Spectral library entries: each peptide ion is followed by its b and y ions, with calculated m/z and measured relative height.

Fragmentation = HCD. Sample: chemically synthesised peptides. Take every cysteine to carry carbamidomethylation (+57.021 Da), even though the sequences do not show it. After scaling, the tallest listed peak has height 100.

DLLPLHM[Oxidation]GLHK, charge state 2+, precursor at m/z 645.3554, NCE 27
147.113 [8] y1, 229.118 [53] b2, 284.172 [4] y2
342.202 [12] b3, 369.689 [4] y6++, 426.231 [3] y7++
439.255 [2] b4, 454.277 [2] y4, 474.758 [100] y8++
531.300 [23] y9++, 572.303 [4] b10++, 587.842 [7] y10++
601.313 [6] y5, 689.398 [3] b6, 738.372 [11] y6
851.456 [6] y7, 948.508 [84] y8, 1006.539 [4] b9
1061.592 [4] y9, 1143.598 [6] b10

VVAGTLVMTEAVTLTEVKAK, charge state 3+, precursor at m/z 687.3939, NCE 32
147.113 [24] y1, 199.144 [100] b2, 218.150 [10] y2
270.181 [14] b3, 346.245 [22] y3, 428.250 [3] b5
445.313 [14] y4, 530.324 [12] y10++, 541.334 [7] b6
574.356 [9] y5, 645.369 [8] y12++, 675.404 [27] y6
710.889 [19] y13++, 760.424 [15] y14++, 788.488 [22] y7
816.966 [4] y15++, 889.535 [58] y8, 896.000 [6] y17++
931.519 [25] y18++, 988.604 [29] y9, 1059.641 [28] y10
1188.683 [25] y11, 1289.731 [39] y12, 1420.772 [48] y13
1519.840 [12] y14

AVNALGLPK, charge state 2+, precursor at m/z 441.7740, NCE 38
147.113 [16] y1, 171.113 [22] b2, 244.166 [100] y2
285.156 [12] b3, 356.193 [39] b4, 357.250 [5] y3
414.271 [15] y4, 469.277 [2] b5, 527.355 [9] y5
598.392 [7] y6, 712.435 [12] y7

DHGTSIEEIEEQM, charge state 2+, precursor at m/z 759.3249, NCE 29
150.058 [27] y1, 253.093 [8] b2, 278.117 [45] y2
310.115 [3] b3, 370.664 [3] b7++, 407.159 [13] y3
411.162 [10] b4, 435.185 [17] b8++, 491.727 [22] b9++
498.194 [8] b5, 536.202 [8] y4, 556.249 [22] b10++
611.278 [24] b6, 620.770 [8] b11++, 649.286 [5] y5
740.321 [34] b7, 869.364 [100] b8, 982.448 [76] b9
1111.490 [55] b10, 1240.533 [35] b11, 1368.591 [4] b12

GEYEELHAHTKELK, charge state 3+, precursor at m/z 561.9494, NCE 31
147.113 [18] y1, 187.071 [32] b2, 260.197 [16] y2
389.239 [2] y3, 413.743 [2] y7++, 482.272 [16] y8++
538.814 [13] y9++, 603.336 [30] y10++, 618.382 [3] y5
648.304 [3] b11++, 667.857 [57] y11++, 749.388 [100] y12++
755.441 [7] y6, 826.478 [15] y7, 963.537 [11] y8

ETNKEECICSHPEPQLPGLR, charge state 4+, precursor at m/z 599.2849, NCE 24
175.119 [1] y1, 221.642 [41] y4++, 231.098 [1] b2
278.184 [2] y5++, 288.203 [1] y2, 345.224 [6] y3
390.740 [3] y7++, 442.277 [100] y4, 446.179 [1] b7++
501.929 [1] y13+++, 503.788 [1] y9++, 555.273 [1] y14+++
555.361 [10] y5, 571.240 [1] b14+++, 572.317 [1] y10++
613.926 [2] b15+++, 615.833 [2] y11++, 651.621 [1] b16+++
683.420 [1] y6, 684.000 [1] y17+++, 695.848 [10] y12++
722.014 [6] y18+++, 731.321 [2] b6, 752.390 [4] y13++
755.697 [3] y19+++, 780.473 [2] y7, 807.830 [4] b13++
832.406 [2] y14++, 856.356 [10] b14++, 891.351 [1] b7
920.385 [19] b15++, 976.927 [4] b16++, 1006.568 [1] y9

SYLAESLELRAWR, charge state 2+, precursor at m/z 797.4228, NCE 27
175.119 [98] y1, 251.103 [63] b2, 361.198 [6] y2
364.187 [47] b3, 432.235 [27] y3, 435.224 [21] b4
515.793 [100] y8++, 564.266 [7] b5, 580.315 [6] y9++
615.833 [19] y10++, 651.298 [6] b6, 672.375 [28] y11++
701.421 [55] y5, 753.907 [7] y12++, 830.463 [6] y6
893.425 [17] b8, 1030.579 [8] y8, 1162.610 [15] b10
1233.647 [8] b11, 1419.727 [46] b12

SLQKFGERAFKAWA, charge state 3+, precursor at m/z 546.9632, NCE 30
201.123 [57] b2, 276.134 [27] y2, 591.806 [35] y10++
604.345 [16] b5, 646.859 [27] b11++, 655.854 [84] y11++
682.378 [49] b12++, 719.883 [100] y12++, 776.425 [13] y13++

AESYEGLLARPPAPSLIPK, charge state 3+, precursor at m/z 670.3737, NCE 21
201.087 [52] b2, 244.166 [10] y2, 288.119 [16] b3
460.284 [8] y9++, 538.335 [15] y10++, 545.780 [15] b10++
573.853 [25] y11++, 580.225 [9] b5, 630.395 [33] y12++
686.937 [12] y13++, 715.448 [82] y14++, 779.969 [50] y15++
861.501 [36] y16++, 905.017 [100] y17++, 919.561 [14] y9

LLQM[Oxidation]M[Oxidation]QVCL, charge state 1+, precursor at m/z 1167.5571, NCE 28
292.133 [5] y2, 355.234 [17] b3, 391.201 [7] y3
502.269 [28] b4, 649.305 [36] b5, 777.363 [73] b6
813.330 [19] y6, 876.432 [100] b7, 941.389 [23] y7
1036.462 [24] b8